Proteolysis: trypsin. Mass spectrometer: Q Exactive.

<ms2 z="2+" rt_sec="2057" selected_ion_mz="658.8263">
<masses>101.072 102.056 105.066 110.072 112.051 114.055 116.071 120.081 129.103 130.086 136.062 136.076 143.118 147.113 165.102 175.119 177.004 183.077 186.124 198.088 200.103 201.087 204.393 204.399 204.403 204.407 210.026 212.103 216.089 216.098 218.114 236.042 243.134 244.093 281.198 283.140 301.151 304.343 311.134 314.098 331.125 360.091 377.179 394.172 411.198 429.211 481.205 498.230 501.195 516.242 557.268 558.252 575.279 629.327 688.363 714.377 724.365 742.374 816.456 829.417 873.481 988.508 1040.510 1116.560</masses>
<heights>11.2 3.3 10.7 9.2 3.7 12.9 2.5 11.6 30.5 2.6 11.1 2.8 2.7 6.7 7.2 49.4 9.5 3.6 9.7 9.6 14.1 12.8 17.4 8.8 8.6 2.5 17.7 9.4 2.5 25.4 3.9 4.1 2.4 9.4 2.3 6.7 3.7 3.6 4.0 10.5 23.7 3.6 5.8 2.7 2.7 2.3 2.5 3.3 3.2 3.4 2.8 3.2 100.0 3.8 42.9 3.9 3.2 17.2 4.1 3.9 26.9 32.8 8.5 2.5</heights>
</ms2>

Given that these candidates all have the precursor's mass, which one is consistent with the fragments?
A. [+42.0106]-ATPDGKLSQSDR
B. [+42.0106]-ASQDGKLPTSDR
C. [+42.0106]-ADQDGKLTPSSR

B fits best.

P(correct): 0.99
Explained peaks: y5 at 575.279, y1 at 175.119, y6 at 688.363, y9 at 988.508, y8 at 873.481, SQ internal at 216.098, SQD internal at 331.125, b7 at 742.374, b1 at 114.055, b2 at 201.087, immonium Q at 101.072, GK internal at 186.124, SQ-H2O internal at 198.088, QD internal at 244.093, y3 at 377.179, y7 at 816.456, b3-H2O at 311.134, a7 at 714.377, a3 at 301.151, b2-H2O at 183.077, b7-H2O at 724.365, b5 at 501.195, y5-NH3 at 558.252, y5-H2O at 557.268, y10 at 1116.560, QDGK internal at 429.211